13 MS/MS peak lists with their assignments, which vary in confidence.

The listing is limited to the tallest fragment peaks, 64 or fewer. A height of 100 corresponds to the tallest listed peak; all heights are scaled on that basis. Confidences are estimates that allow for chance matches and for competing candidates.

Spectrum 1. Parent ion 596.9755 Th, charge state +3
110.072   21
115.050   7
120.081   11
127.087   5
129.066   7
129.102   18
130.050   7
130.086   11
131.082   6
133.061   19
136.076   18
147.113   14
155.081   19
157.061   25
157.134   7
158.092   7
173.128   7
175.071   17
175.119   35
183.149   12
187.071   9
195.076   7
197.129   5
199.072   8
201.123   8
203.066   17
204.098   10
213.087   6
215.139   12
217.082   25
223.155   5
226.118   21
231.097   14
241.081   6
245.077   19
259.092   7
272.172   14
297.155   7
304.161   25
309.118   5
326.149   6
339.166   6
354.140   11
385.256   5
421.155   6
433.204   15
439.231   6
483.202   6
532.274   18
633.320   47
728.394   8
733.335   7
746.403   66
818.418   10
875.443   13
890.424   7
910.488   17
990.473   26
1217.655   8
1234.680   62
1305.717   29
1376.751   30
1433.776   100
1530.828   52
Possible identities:
1. EEPGAAPARPGAPGWVAR (0.90)
PTMs: none
Molecular formula: C79H121N25O23
Precursor error: -1.1 ppm
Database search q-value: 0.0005
From protein: SFRICE_015782 (SFRICE_015782, A0A2H1WXX5)
Residues: 609-626
Species: Spodoptera frugiperda
Precursor neutral mass: 1787.905 Da
Matched peaks: 175.119 is y1, 910.488 is y9, 1234.680 is y12, 1305.717 is y13, 1376.751 is y14, 1433.776 is y15, 1530.828 is y16, 259.092 is b2, 158.092 is y1-NH3, 1217.655 is y12-NH3, 241.081 is b2-H2O, 231.097 is a2, 226.118 is int PGA, 297.155 is int PGAA

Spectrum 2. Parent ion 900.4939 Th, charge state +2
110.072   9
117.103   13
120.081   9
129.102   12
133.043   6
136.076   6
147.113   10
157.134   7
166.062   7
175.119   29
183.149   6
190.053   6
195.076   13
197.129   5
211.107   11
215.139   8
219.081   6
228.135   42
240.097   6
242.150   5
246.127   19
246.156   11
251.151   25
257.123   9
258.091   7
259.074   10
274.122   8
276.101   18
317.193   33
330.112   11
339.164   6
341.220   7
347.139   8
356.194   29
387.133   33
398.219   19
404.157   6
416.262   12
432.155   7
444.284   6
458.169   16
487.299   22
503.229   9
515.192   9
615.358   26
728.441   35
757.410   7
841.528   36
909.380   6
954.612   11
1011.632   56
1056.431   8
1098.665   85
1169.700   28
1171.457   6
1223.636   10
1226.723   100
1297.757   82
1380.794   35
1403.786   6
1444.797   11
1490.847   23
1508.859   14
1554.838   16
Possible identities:
1. VQQM(ox)AGASGLLLQAVAAR (0.99)
PTMs: oxidation on M4
Molecular formula: C76H134N24O24S
Precursor error: +0.5 ppm
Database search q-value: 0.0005
Precursor neutral mass: 1798.973 Da
Matched peaks: 175.119 is y1, 246.156 is y2, 317.193 is y3, 416.262 is y4, 487.299 is y5, 615.358 is y6, 728.441 is y7, 841.528 is y8, 954.612 is y9, 1011.632 is y10, 1098.665 is y11, 1169.700 is y12, 1226.723 is y13, 1297.757 is y14, 1444.797 is y15, 228.135 is b2, 356.194 is b3, 503.229 is b4, 1554.838 is b16, 1380.794 is y15-CH4SO, 1508.859 is y16-CH4SO, 211.107 is b2-NH3, 339.164 is b3-NH3, 219.081 is int M(ox)A, 242.150 is int LQ, 257.123 is int QQ, 276.101 is int QM(ox), 347.139 is int QM(ox)A, 404.157 is int QQM(ox)

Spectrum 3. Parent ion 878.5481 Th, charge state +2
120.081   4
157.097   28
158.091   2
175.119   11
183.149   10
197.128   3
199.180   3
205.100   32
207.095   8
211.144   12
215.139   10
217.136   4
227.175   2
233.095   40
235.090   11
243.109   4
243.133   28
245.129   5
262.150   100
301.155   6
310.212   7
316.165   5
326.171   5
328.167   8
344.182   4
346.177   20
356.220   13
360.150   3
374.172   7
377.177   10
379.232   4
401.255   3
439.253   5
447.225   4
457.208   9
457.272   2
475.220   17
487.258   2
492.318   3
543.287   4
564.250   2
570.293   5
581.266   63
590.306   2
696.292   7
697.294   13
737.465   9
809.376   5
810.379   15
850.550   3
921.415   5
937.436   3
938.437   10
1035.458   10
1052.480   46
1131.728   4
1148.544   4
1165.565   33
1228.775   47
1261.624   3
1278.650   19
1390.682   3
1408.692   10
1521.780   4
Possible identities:
1. FAPIVPPAILPPALALR (0.90)
PTMs: none
Molecular formula: C87H142N20O18
Precursor error: +0.3 ppm
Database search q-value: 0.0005
Precursor neutral mass: 1755.082 Da
Matched peaks: 175.119 is y1, 737.465 is y7, 850.550 is y8, 1131.728 is y11, 1228.775 is y12, 316.165 is b3, 158.091 is y1-NH3, 120.081 is immonium F

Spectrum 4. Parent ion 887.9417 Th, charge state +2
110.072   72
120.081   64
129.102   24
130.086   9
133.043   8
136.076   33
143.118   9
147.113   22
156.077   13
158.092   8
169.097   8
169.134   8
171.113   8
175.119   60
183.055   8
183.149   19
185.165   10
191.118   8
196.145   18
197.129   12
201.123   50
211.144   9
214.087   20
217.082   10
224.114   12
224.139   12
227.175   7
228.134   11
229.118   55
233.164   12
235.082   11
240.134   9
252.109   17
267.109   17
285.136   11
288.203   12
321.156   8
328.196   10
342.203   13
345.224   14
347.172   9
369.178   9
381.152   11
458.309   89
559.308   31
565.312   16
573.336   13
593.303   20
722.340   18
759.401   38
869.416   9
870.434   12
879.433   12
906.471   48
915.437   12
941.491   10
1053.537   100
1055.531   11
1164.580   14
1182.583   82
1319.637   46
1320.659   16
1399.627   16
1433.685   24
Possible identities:
1. DLLNHEFFGEDIGLR (0.99)
PTMs: none
Molecular formula: C80H119N21O25
Precursor error: +0.1 ppm
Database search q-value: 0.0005
Precursor neutral mass: 1773.869 Da
Matched peaks: 175.119 is y1, 288.203 is y2, 345.224 is y3, 458.309 is y4, 573.336 is y5, 759.401 is y7, 906.471 is y8, 1053.537 is y9, 1182.583 is y10, 1319.637 is y11, 1433.685 is y12, 229.118 is b2, 342.203 is b3, 593.303 is b5, 722.340 is b6, 869.416 is b7, 158.092 is y1-NH3, 328.196 is y3-NH3, 1164.580 is y10-H2O, 201.123 is a2, 565.312 is a5, 879.433 is prec-NH3^2+, 143.118 is int IG-CO, 171.113 is int IG, 224.114 is int NH-CO, 227.175 is int LL, 228.134 is int LN, 252.109 is int NH, 267.109 is int HE, 381.152 is int NHE, 110.072 is immonium H, 120.081 is immonium F

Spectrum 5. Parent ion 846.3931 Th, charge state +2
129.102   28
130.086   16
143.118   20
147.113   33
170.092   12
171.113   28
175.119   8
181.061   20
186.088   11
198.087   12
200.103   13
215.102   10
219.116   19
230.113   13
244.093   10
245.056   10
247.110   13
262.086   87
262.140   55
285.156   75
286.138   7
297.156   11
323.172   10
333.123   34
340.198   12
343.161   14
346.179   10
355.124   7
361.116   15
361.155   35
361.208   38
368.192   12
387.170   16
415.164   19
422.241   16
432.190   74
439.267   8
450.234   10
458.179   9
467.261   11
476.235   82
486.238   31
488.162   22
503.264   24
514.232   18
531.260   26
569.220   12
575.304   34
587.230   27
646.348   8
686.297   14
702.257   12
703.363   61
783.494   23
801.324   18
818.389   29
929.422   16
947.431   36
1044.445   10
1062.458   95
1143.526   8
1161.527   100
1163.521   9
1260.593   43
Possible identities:
1. VANM(ox)VVDEDGAVDVDK (0.99)
PTMs: oxidation on M4
Molecular formula: C69H114N18O29S
Precursor error: -0.2 ppm
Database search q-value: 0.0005
Precursor neutral mass: 1690.772 Da
Matched peaks: 147.113 is y1, 262.140 is y2, 361.208 is y3, 476.235 is y4, 575.304 is y5, 703.363 is y7, 818.389 is y8, 947.431 is y9, 1062.458 is y10, 1161.527 is y11, 1260.593 is y12, 171.113 is b2, 285.156 is b3, 432.190 is b4, 531.260 is b5, 129.102 is y1-H2O, 130.086 is y1-NH3, 929.422 is y9-H2O, 1044.445 is y10-H2O, 1143.526 is y11-H2O, 368.192 is b4-CH4SO, 415.164 is b4-NH3, 467.261 is b5-CH4SO, 514.232 is b5-NH3, 143.118 is a2, 503.264 is a5, 186.088 is int AN, 215.102 is int VD, 219.116 is int M(ox)V-CO, 244.093 is int DGA, 247.110 is int M(ox)V, 262.086 is int NM(ox), 286.138 is int AVD, 333.123 is int ANM(ox), 343.161 is int DGAV, 346.179 is int M(ox)VV, 361.155 is int NM(ox)V

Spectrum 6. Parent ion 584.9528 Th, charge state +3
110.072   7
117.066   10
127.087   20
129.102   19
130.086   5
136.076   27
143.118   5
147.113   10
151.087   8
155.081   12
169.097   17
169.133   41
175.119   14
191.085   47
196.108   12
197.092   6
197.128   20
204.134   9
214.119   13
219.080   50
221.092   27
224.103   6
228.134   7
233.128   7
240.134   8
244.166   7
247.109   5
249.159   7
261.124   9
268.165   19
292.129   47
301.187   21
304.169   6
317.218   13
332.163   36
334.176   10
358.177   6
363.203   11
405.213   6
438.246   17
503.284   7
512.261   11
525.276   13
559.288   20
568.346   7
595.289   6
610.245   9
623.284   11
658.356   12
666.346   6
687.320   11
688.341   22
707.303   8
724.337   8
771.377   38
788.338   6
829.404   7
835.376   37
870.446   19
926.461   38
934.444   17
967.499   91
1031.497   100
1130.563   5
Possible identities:
1. M(ox)ALYGAVPVM(ox)YSHGPK (0.99)
PTMs: oxidation on M1 and oxidation on M10
Molecular formula: C79H121N19O22S2
Precursor error: -0.5 ppm
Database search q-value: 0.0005
Precursor neutral mass: 1751.837 Da
Matched peaks: 147.113 is y1, 244.166 is y2, 301.187 is y3, 438.246 is y4, 525.276 is y5, 688.341 is y6, 835.376 is y7, 934.444 is y8, 1031.497 is y9, 1130.563 is y10, 512.261 is y14^3+, 219.080 is b2, 332.163 is b3, 623.284 is b6, 129.102 is y1-H2O, 130.086 is y1-NH3, 771.377 is y7-CH4SO, 870.446 is y8-CH4SO, 967.499 is y9-CH4SO, 155.081 is b2-CH4SO, 268.165 is b3-CH4SO, 559.288 is b6-CH4SO, 658.356 is b7-CH4SO, 191.085 is a2, 304.169 is a3, 595.289 is a6, 228.134 is int GAV, 292.129 is int YGA, 334.176 is int LYG, 405.213 is int ALYG, 110.072 is immonium H, 136.076 is immonium Y

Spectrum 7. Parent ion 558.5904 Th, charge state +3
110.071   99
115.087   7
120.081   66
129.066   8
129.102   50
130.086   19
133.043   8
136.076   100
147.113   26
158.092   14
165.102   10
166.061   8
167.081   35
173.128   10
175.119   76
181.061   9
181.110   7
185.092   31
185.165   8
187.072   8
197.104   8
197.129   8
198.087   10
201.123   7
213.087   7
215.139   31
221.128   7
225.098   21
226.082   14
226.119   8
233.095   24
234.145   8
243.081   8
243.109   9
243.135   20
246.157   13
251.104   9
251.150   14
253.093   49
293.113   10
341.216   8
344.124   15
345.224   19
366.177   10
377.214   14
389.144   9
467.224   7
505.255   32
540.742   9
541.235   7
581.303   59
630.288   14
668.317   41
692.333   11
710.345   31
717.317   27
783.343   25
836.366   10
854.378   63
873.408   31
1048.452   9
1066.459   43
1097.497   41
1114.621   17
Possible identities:
1. LEIHDPDHSYYER (0.99)
PTMs: none
Molecular formula: C74H104N20O25
Precursor error: +0.7 ppm
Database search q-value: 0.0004
Precursor neutral mass: 1672.749 Da
Matched peaks: 175.119 is y1, 467.224 is y3, 630.288 is y4, 717.317 is y5, 854.378 is y6, 1066.459 is y8, 243.135 is b2, 158.092 is y1-NH3, 836.366 is y6-H2O, 1048.452 is y8-H2O, 215.139 is a2, 366.177 is int IHD, 110.071 is immonium H, 136.076 is immonium Y

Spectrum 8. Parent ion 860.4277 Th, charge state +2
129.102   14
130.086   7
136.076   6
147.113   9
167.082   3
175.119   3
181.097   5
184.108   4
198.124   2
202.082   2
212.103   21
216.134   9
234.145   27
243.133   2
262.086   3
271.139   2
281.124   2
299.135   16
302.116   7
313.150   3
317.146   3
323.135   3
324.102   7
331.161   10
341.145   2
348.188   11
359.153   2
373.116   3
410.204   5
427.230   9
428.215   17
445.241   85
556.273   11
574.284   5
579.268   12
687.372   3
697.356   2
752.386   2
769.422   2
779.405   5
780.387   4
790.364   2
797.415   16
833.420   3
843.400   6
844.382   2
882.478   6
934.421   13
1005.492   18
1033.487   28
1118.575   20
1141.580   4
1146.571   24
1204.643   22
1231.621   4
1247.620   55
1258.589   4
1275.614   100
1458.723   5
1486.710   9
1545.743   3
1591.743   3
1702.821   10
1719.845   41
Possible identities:
1. YC(cam)VRPNSGVLEPNSK (0.99)
PTMs: carbamidomethylation on C2
Molecular formula: C73H118N22O24S
Precursor error: -0.1 ppm
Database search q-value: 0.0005
Precursor neutral mass: 1718.841 Da
Matched peaks: 147.113 is y1, 234.145 is y2, 348.188 is y3, 445.241 is y4, 574.284 is y5, 687.372 is y6, 1141.580 is y11, 324.102 is b2, 579.268 is b4, 790.364 is b6, 934.421 is b8, 1033.487 is b9, 1146.571 is b10, 1275.614 is b11, 1486.710 is b13, 129.102 is y1-H2O, 130.086 is y1-NH3, 216.134 is y2-H2O, 331.161 is y3-NH3, 427.230 is y4-H2O, 428.215 is y4-NH3, 556.273 is y5-H2O, 1258.589 is b11-NH3, 1005.492 is a9, 1118.575 is a10, 1247.620 is a11, 1458.723 is a13, 1719.845 is prec, 184.108 is int PN-CO, 202.082 is int NS, 212.103 is int PN, 243.133 is int LE, 281.124 is int PNS-H2O, 299.135 is int PNS, 323.135 is int EPN-H2O, 341.145 is int EPN, 136.076 is immonium Y

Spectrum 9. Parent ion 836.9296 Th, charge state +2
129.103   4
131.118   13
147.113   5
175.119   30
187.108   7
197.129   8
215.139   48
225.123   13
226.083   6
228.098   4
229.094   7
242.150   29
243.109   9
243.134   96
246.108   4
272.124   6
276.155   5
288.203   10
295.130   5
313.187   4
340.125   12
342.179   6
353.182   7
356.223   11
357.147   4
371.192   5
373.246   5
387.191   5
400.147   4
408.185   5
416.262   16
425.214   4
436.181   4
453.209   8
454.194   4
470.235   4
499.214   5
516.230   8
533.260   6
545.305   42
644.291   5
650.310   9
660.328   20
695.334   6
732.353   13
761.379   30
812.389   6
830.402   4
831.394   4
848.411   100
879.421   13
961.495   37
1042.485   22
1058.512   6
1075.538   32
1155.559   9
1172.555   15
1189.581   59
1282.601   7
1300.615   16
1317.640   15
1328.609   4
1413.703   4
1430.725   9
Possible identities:
1. LELQNNLSTDEQLR (0.99)
PTMs: none
Molecular formula: C69H117N21O27
Precursor error: +1.1 ppm
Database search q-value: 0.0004
Precursor neutral mass: 1671.845 Da
Matched peaks: 175.119 is y1, 288.203 is y2, 416.262 is y3, 545.305 is y4, 660.328 is y5, 761.379 is y6, 848.411 is y7, 961.495 is y8, 1075.538 is y9, 1189.581 is y10, 1317.640 is y11, 1430.725 is y12, 243.134 is b2, 830.402 is y7-H2O, 1058.512 is y9-NH3, 1172.555 is y10-NH3, 1300.615 is y11-NH3, 1413.703 is y12-NH3, 225.123 is b2-H2O, 695.334 is b6-NH3, 215.139 is a2, 229.094 is int NN, 242.150 is int LQ, 243.109 is int QN, 342.179 is int NNL, 353.182 is int ELQ-H2O, 371.192 is int ELQ, 470.235 is int LQNN

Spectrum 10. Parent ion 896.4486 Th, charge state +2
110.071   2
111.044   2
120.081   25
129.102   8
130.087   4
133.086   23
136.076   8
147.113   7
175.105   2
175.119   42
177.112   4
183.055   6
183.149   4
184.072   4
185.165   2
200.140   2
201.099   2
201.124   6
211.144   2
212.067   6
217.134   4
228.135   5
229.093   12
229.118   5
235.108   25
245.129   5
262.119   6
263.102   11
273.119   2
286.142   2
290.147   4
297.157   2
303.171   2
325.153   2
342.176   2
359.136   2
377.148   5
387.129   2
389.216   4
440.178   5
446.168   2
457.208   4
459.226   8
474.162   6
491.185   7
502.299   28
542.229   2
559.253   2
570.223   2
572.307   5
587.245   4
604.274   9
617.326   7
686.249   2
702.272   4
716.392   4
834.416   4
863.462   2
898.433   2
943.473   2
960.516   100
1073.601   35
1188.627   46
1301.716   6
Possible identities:
1. DFNNLDLPFVDLVDR (0.99)
PTMs: none
Molecular formula: C81H122N20O26
Precursor error: -0.7 ppm
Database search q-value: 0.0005
Precursor neutral mass: 1790.883 Da
Matched peaks: 175.119 is y1, 290.147 is y2, 389.216 is y3, 502.299 is y4, 617.326 is y5, 716.392 is y6, 863.462 is y7, 960.516 is y8, 1073.601 is y9, 1188.627 is y10, 1301.716 is y11, 263.102 is b2, 377.148 is b3, 491.185 is b4, 604.274 is b5, 273.119 is y2-NH3, 359.136 is b3-H2O, 474.162 is b4-NH3, 587.245 is b5-NH3, 702.272 is b6-NH3, 235.108 is a2, 183.149 is int LP-CO, 200.140 is int NL-CO, 201.099 is int NN-CO, 201.124 is int LD-CO, 211.144 is int LP, 217.134 is int PF-CO, 228.135 is int NL, 229.093 is int NN, 229.118 is int LD, 245.129 is int PF, 262.119 is int FN, 342.176 is int NNL, 457.208 is int NNLD, 459.226 is int PFVD, 572.307 is int PFVDL, 120.081 is immonium F

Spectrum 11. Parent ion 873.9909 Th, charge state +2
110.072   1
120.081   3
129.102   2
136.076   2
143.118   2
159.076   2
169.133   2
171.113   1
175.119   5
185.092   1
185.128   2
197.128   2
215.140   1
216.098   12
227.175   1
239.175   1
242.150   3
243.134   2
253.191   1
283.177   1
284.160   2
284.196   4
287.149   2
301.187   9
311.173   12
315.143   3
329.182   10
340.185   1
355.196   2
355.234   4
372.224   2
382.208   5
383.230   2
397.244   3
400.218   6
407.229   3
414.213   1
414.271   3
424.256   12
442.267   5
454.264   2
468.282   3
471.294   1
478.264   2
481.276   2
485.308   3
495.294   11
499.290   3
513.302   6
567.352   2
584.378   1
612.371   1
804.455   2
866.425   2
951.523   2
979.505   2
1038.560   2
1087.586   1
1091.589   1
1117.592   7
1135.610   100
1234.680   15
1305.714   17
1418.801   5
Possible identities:
1. SAGLLAVPSFSTLQSLR (0.99)
PTMs: none
Molecular formula: C78H131N21O24
Precursor error: -0.2 ppm
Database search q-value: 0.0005
Precursor neutral mass: 1745.967 Da
Matched peaks: 175.119 is y1, 804.455 is y7, 951.523 is y8, 1038.560 is y9, 1135.610 is y10, 1234.680 is y11, 1305.714 is y12, 1418.801 is y13, 159.076 is b2, 216.098 is b3, 329.182 is b4, 442.267 is b5, 513.302 is b6, 612.371 is b7, 1117.592 is y10-H2O, 311.173 is b4-H2O, 424.256 is b5-H2O, 495.294 is b6-H2O, 301.187 is a4, 414.271 is a5, 485.308 is a6, 584.378 is a7, 143.118 is int GL-CO, 169.133 is int VP-CO, 171.113 is int GL, 185.092 is int PS, 185.128 is int LA, 197.128 is int VP, 215.140 is int TL, 227.175 is int LL, 242.150 is int LQ, 284.160 is int VPS, 284.196 is int GLL, 355.196 is int AVPS, 355.234 is int AGLL, 120.081 is immonium F

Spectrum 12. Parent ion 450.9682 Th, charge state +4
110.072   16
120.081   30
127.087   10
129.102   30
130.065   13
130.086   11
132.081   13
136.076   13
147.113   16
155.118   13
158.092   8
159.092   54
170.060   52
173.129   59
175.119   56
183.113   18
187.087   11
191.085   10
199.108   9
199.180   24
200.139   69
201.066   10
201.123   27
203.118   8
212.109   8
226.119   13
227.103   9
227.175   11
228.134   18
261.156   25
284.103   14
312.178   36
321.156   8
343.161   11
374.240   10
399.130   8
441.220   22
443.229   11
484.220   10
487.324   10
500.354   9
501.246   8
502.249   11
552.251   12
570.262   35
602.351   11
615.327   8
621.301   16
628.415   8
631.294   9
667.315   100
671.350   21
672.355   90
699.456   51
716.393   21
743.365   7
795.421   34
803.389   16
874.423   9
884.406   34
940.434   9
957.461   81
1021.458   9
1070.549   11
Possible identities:
1. MAFRPGM(ox)VDLPEEHR (0.70)
2. M(ox)AFRPGMVDLPEEHR (0.20)
The peaks do not settle the modification site.
Precursor neutral mass: 1799.844 Da
Matched peaks (top candidate): 175.119 is y1, 312.178 is y2, 441.220 is y3, 570.262 is y4, 667.315 is y5, 1021.458 is b9, 158.092 is y1-NH3, 212.109 is y3-H2O^2+, 552.251 is y4-H2O, 743.365 is b7-CH4SO, 957.461 is b9-CH4SO, 1070.549 is b10-CH4SO, 110.072 is immonium H, 120.081 is immonium F

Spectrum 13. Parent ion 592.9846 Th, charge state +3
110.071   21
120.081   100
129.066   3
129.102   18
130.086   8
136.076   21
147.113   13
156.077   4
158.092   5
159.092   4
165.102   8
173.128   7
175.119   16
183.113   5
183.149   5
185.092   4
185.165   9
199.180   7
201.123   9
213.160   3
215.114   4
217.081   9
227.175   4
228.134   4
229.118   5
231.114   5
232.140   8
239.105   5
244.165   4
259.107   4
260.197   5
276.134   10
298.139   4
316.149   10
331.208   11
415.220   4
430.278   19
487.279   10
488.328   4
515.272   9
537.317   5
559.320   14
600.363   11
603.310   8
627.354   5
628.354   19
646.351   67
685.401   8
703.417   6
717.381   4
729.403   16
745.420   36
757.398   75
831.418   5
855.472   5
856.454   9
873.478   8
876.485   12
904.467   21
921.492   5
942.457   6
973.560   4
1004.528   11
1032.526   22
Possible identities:
1. RPFGGLEFQVSEVVGR (0.99)
PTMs: none
Molecular formula: C80H125N23O23
Precursor error: +0.1 ppm
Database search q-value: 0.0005
Precursor neutral mass: 1775.932 Da
Matched peaks: 175.119 is y1, 232.140 is y2, 331.208 is y3, 430.278 is y4, 559.320 is y5, 646.351 is y6, 745.420 is y7, 873.478 is y8, 515.272 is b5, 628.354 is b6, 757.398 is b7, 904.467 is b8, 1032.526 is b9, 158.092 is y1-NH3, 215.114 is y2-NH3, 855.472 is y8-H2O, 856.454 is y8-NH3, 487.279 is a5, 600.363 is a6, 729.403 is a7, 1004.528 is a9, 201.123 is int EV-CO, 217.081 is int SE, 228.134 is int QV, 229.118 is int EV, 276.134 is int FQ, 298.139 is int VSE-H2O, 316.149 is int VSE, 415.220 is int VSEV, 120.081 is immonium F

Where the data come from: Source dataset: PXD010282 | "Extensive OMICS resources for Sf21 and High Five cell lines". The study covers Spodoptera frugiperda and Trichoplusia ni. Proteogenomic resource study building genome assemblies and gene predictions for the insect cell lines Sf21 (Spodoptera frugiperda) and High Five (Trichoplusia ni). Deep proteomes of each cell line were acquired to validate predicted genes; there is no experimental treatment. The protein sample was treated with trypsin for digestion. Charge deconvolution was applied to those fragments whose charge was readable.